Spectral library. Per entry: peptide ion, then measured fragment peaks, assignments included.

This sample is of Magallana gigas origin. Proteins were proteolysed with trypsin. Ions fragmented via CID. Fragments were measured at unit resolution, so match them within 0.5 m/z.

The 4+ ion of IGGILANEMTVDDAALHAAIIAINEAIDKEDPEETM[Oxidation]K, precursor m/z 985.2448
341.13 26 b4
412.27 30
426.27 24
525.43 26 b6
686.31 26
750.46 147 y6 or b8-H2O
751.45 65
785.70 29
870.87 69
882.51 26 b9-NH3
900.50 37
909.26 56
925.93 26
941.32 25
942.87 30
947.50 144 y26 3+
954.86 25
957.48 23
967.47 47
969.10 39
969.87 120
974.34 49
1014.15 200 y28 3+
1036.62 61
1037.96 32 y18 2+
1038.73 33
1057.99 413
1063.68 42
1064.32 32
1074.14 44
1086.55 24
1095.00 92 y30-NH3 3+ or y30-H2O 3+
1100.76 138 y30 3+ or y20-NH3 2+
1101.37 67
1109.44 76
1117.80 46
1133.17 121
1138.36 82
1139.03 778 b33 3+ or y31 3+
1140.50 33
1141.44 67
1145.81 33
1156.59 65
1157.25 32
1162.71 999 y32 3+
1177.78 85 y21 2+
1178.79 83
1194.17 68
1194.92 60
1200.12 676 y33 3+
1200.73 550
1202.09 31
1211.30 24
1234.28 34 y22 2+
1237.68 54
1257.37 23
1270.01 37
1276.08 106 y36 3+
1305.22 26 y24 2+
1332.74 34
1333.66 26
1368.56 58
1420.51 70
1424.74 49
Confidence: 98%

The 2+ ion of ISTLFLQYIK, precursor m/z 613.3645
423.36 109 y3
504.35 847
505.10 137
513.37 133 y8 2+
540.36 107
546.43 133
549.12 81
551.49 153 y4
562.19 104 b5
563.45 76
569.24 103
574.73 72
577.60 182
578.41 71
583.73 77
587.09 72
590.08 92
591.19 84
592.00 109
595.39 999
596.35 74
599.10 135
599.93 86
600.79 101
601.65 222
602.74 145
604.19 547 p-H2O 2+
605.01 180
646.38 102
651.38 76
659.33 101
661.65 72
664.54 199 y5
668.69 72
673.42 105
675.57 93 b6
688.70 80
692.21 75
693.00 75
695.56 78
720.06 98
722.17 74
748.67 395
749.91 74
753.75 89
754.66 445
758.51 98
764.11 110
775.57 76 a7
777.35 80
785.50 80 b7-H2O
794.04 72
795.72 100
811.50 359 y6
818.47 86
826.78 107
832.76 73
892.88 105
893.54 120
924.46 75 y7
949.28 85
1025.59 137 y8
1035.50 76
1079.46 121
Confidence: 99%

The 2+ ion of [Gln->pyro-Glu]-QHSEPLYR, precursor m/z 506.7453
175.17 23 y1
176.19 25
221.16 41 a2
249.12 147 b2
304.19 12
312.17 11
318.25 12
336.27 84 b3
338.33 47 y2
418.23 11
419.21 17
425.75 14
435.18 12
437.26 26 a4
442.62 18
447.23 176 b4-H2O
448.26 23
451.41 19
454.34 18
456.20 19
461.99 41
464.35 21
465.25 284 b4
466.28 29 b4 M+1
474.50 11
476.67 11
483.31 20
484.42 10
487.67 11
488.75 96
489.58 51
494.75 47
495.47 27
497.81 999 p-H2O 2+
498.44 179
540.34 17
548.39 602 y4
549.40 88 y4 M+1
595.29 12
603.60 12
626.79 12
638.15 25
640.35 26
643.04 10
647.40 10
651.75 29
652.46 11
675.31 26 b6
677.48 77 y5
678.50 16 y5 M+1
701.41 36
709.29 15
746.51 18
764.49 239 y6
765.50 46 y6 M+1
838.28 24
882.45 13
Confidence: 99%

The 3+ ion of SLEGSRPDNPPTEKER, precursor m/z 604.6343
173.20 34 a2
201.08 35 b2
380.48 15
428.94 168 y7 2+
430.15 13
432.30 12
477.30 50
477.95 21
485.84 128 y8 2+
486.57 48
495.17 31
513.55 14
518.59 11
526.24 16
527.16 11
532.16 37
538.16 100 y14 3+
575.97 54
581.74 13
586.42 28
587.31 40
592.16 38
593.17 25
594.93 17
595.64 13
630.50 13
642.39 37
662.47 11
670.17 21 y11 2+
713.60 40 y12 2+
733.43 51
734.05 19
742.18 411 y13 2+
743.12 20
756.44 11
759.47 83 y6
760.62 26 y6 M+1
788.93 20
789.66 17
797.76 253 y14-H2O 2+ or y14-NH3 2+
798.49 64
806.72 999 y14 2+
807.57 69
819.72 38 b15 2+
842.44 102 b8
843.50 36 b8 M+1
856.53 16
956.49 82 b9
957.49 37 b9 M+1
970.54 38 y8
971.67 11 y8 M+1
Confidence: 99%

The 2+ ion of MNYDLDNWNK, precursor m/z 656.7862
244.16 73 y2-NH3
246.08 178 b2
261.23 97 y2
409.26 147 b3
447.27 92 y3
507.22 84 b4-NH3
524.26 200 b4
525.23 83 b4 M+1
526.30 84
532.58 91
534.46 148 y8 2+
543.47 175
544.48 71
561.36 458 y4
581.50 115
591.02 197
592.07 104
599.49 71
610.57 80
614.31 91
620.29 158 b5-NH3
621.31 86 b5-NH3 M+1
624.51 196
626.49 119
629.58 91
630.80 219
633.01 71
633.93 79
637.19 367 b5
638.45 430
639.56 702
640.36 216
641.20 86
644.71 295
645.94 101
647.59 563 p-H2O 2+
648.39 555
676.30 721 y5
677.56 122
685.06 230
735.35 95 b6-NH3
741.68 86
747.47 89
752.31 169 b6
753.39 79 b6 M+1
789.43 382 y6
790.44 100 y6 M+1
794.60 75
849.36 100 b7-NH3
863.09 412
864.45 132
866.30 82 b7
870.42 107
904.42 595 y7
905.36 146 y7 M+1
1035.50 103
1067.45 999 y8
1068.51 575 y8 M+1
1069.70 131
1149.43 90 b9-NH3
1165.84 108
1166.56 89 b9
1167.40 155
1181.50 145 y9
Confidence: 99%